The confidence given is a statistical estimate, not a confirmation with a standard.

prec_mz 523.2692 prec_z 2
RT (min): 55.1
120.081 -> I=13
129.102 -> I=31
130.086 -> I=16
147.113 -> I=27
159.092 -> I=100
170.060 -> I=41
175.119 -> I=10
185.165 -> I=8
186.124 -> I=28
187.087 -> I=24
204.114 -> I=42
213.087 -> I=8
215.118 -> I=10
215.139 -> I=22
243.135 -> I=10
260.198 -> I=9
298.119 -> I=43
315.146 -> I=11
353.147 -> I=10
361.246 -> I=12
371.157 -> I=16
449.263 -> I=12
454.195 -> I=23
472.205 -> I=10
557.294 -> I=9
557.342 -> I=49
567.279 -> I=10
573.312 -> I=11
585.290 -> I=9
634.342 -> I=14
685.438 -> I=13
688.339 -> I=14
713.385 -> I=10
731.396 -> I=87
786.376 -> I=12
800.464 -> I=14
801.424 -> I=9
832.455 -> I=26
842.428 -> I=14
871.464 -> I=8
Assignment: WQPGSETLK
Estimated confidence: 99%
Mass error: -0.2 ppm; Explained intensity: 51%; Bonds covered: 5 of 8; From protein: Alkyl hydroperoxide reductase C (ahpC, D5RDF0); Position in protein: 171-179; Protein's organism: Fusobacterium nucleatum; Neutral mass: 1044.524 Da
Assigned peaks: 147.113 y1, 260.198 y2, 361.246 y3, 634.342 y6, 731.396 y7, 315.146 b2, 129.102 y1-H2O, 130.086 y1-NH3, 713.385 y7-H2O, 842.428 y8-NH3, 298.119 b2-NH3, 215.139 TL internal, 371.157 PGSE internal, 472.205 PGSET internal, 585.290 PGSETL internal, 159.092 Imm-W

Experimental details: Source species: Fusobacterium nucleatum subsp. nucleatum ATCC 23726. Recorded for this sample: strain: ATCC 23726; material: cells; genome: NZ_CP028109.1. Digestion: trypsin. The peptide ions were fragmented by HCD; the mass spectrometer was Orbitrap Fusion.